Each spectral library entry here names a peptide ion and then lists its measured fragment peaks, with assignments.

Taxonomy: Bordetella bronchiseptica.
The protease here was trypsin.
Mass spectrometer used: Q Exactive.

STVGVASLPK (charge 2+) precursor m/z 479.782
244.17[100%] y2
116.07[66%]
186.12[65%]
671.41[63%] y7
743.46[40%]
161.09[39%] a2
189.09[37%] b2
143.08[35%]
171.08[32%] b2-H2O
129.10[27%] y1-H2O
270.15[25%] b3-H2O
173.13[23%]
644.39[23%]
141.10[21%]
147.11[21%] y1
214.12[20%]
770.48[18%] y8
515.32[17%] y5
226.15[16%] y2-H2O
410.24[15%]
127.09[15%]
104.52[14%]
157.10[13%] internal VG
136.08[13%]
175.12[13%]
297.16[12%]
339.20[11%]
169.10[11%]
315.17[11%] internal GVAS
104.53[10%]
742.45[10%]
643.39[9%]
382.25[8%]
614.38[8%] y6
444.28[8%] y4
101.07[8%]
852.52[8%]
400.26[7%]
183.11[7%]
186.09[7%]
Match confidence: confident, 99%

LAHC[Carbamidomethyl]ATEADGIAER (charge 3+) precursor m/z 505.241
375.20[100%] y3
175.12[93%] y1
136.08[89%]
110.07[85%] Imm-H
129.10[77%]
545.30[68%] y5
102.06[45%] Imm-E
660.33[43%] y6
147.11[41%]
157.13[26%] a2
120.08[25%]
130.09[24%]
911.40[24%]
166.06[24%]
731.37[22%] y7
158.09[22%] y1-NH3
322.19[21%] b3
143.12[19%]
488.28[19%] y4
304.16[16%] y2
298.10[16%] internal HC[Carbamidomethyl]
115.09[16%]
166.09[15%]
185.13[15%] b2
201.09[14%] internal EA
258.14[14%]
101.07[14%]
173.09[14%] internal AT
209.10[13%] internal AH
636.30[13%]
553.26[13%] b5
240.13[12%]
358.17[12%] y3-NH3
783.35[12%] b7
155.08[12%] internal AT-H2O
369.13[11%] internal AHC[Carbamidomethyl]
311.17[11%]
173.13[11%]
112.09[11%] Imm-R-NH3
416.25[11%]
Match confidence: confident, 99%